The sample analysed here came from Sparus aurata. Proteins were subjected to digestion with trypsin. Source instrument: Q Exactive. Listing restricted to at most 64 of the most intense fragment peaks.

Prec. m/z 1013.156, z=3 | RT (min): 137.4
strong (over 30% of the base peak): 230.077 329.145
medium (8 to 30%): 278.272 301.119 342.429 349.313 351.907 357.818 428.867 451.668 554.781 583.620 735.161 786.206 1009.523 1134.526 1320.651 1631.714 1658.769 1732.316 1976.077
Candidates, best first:
1. DNVAGVTLPVFEHYQEGGDSYELTGLAR | 0.60
2. something else | 0.40
Fragment ions: 230.077 is b(2)+; 329.145 is b(3)+; 1009.523 is y(9)+; 1134.526 is y(20)++; 1658.769 is y(15)+